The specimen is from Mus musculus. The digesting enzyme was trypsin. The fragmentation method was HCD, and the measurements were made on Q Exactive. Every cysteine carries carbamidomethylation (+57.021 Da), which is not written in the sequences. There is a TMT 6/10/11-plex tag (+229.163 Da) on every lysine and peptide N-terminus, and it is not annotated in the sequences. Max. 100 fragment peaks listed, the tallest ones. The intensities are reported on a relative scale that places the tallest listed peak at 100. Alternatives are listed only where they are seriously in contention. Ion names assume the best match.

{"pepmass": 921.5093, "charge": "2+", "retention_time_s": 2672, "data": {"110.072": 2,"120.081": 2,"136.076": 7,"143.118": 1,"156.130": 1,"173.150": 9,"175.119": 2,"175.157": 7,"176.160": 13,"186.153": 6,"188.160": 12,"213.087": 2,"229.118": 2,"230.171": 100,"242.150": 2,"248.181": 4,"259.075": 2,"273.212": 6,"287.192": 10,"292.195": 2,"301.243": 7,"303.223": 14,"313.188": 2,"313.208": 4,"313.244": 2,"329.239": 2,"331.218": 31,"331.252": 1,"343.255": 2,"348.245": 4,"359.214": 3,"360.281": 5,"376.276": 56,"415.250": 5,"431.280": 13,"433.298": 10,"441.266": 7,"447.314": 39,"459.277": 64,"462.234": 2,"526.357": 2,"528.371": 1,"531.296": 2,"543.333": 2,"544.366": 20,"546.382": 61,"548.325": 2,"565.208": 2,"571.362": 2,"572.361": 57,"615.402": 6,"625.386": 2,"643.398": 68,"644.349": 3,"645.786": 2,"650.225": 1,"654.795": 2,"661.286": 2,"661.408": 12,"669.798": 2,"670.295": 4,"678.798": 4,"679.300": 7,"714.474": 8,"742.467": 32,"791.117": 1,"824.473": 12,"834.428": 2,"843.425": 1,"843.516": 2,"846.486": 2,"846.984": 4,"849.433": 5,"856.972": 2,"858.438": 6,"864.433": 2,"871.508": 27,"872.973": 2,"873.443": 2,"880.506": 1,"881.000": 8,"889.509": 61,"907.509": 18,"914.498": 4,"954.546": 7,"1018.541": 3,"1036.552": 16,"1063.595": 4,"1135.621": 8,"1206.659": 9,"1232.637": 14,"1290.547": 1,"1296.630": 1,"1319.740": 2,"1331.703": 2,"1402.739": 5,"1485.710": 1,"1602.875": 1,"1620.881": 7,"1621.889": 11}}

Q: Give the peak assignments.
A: y1+ (376.276) | y2+ (447.314) | y3+ (546.382) | y4+ (661.408) | y5+ (824.473) | b1+ (331.218) | b2+ (459.277) | b3+ (572.361) | b4+ (643.398) | b5+ (742.467) | b6+ (871.508) | b7+ (1018.541) | b9+ (1296.630) | y3-H2O+ (528.371) | y6-CH4SO+ (907.509) | y7-CH4SO+ (1036.552) | y8-CH4SO+ (1135.621) | y9-CH4SO+ (1206.659) | y10-CH4SO+ (1319.740) | b2-H2O+ (441.266) | b4-H2O+ (625.386) | b7-CH4SO+ (954.546) | b9-CH4SO+ (1232.637) | b10-CH4SO+ (1331.703) | b11-CH4SO+ (1402.739) | a1+ (303.223) | a2+ (431.280) | a3+ (544.366) | a4+ (615.402) | a5+ (714.474) | a6+ (843.516) | prec-CH4SO++ (889.509) | VE internal (229.118) | QL internal (242.150) | QLA internal (313.188) | immonium Y (136.076) | tag ion (230.171)

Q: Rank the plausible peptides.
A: TQLAVEM(+15.99)YDVAK (confidence 99%)

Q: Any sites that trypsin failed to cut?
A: No.

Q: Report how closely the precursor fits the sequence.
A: Against the calculated m/z of 921.5078, the error is +1.6 ppm.

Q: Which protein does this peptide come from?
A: RB1-inducible coiled-coil protein 1 (Rb1cc1, Q9ESK9), residues 119 to 130.